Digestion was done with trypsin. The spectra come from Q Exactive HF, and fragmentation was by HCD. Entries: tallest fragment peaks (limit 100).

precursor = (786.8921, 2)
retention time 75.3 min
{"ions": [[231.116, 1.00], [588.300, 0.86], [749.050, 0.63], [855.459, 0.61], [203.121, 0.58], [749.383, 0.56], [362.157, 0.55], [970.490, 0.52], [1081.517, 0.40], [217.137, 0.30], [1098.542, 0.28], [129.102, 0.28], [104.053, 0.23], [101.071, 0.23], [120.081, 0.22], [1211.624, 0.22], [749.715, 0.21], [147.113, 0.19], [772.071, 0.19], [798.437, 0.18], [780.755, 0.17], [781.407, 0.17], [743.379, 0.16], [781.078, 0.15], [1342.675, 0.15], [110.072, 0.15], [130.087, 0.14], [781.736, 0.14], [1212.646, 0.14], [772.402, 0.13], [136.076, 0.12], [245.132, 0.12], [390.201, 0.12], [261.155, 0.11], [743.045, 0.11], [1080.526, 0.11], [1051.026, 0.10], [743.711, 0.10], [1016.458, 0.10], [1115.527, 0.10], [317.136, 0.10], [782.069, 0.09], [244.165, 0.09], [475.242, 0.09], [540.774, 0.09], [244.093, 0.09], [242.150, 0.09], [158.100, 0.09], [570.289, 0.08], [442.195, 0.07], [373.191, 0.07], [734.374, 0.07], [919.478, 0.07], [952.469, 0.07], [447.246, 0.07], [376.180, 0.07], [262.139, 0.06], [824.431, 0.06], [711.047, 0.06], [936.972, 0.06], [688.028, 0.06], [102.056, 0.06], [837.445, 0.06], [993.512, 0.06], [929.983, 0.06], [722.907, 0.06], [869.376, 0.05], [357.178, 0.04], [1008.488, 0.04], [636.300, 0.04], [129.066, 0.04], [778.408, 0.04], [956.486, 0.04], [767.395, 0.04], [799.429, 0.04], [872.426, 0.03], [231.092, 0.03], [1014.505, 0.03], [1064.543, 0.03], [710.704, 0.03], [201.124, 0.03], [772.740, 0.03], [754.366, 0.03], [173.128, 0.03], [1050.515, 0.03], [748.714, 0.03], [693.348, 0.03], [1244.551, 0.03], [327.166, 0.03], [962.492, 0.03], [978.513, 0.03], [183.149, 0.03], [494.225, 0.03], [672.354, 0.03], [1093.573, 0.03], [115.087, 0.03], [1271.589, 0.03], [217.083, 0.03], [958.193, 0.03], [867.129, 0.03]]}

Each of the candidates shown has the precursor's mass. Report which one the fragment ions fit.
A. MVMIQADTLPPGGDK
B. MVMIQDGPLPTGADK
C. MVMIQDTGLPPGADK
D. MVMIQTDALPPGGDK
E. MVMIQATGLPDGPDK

(B)

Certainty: 0.99
Ions assigned:
- b(2), 231.116
- y(6), 588.300
- y(9), 855.459
- a(2), 203.121
- b(3), 362.157
- y(10), 970.490
- y(11)-NH3, 1081.517
- int(MI-CO), 217.137
- y(11), 1098.542
- y(1)-H2O, 129.102
- imm M, 104.053
- imm Q, 101.071
- y(12), 1211.624
- y(1), 147.113
- y(8), 798.437
- y(8)-NH3, 781.407
- y(13), 1342.675
- y(1)-NH3, 130.087
- int(MI), 245.132
- y(4), 390.201
- y(11)-H2O, 1080.526
- b(4), 475.242
- y(11)-H2O^2, 540.774
- int(QD), 244.093
- int(IQ), 242.150
- y(6)-H2O, 570.289
- int(PTGAD), 442.195
- int(MIQ), 373.191
- y(10)-H2O, 952.469
- a(4), 447.246
- y(2), 262.139
- y(9)-H2O, 837.445
- int(IQD), 357.178
- int(GA), 129.066
- int(PTGA), 327.166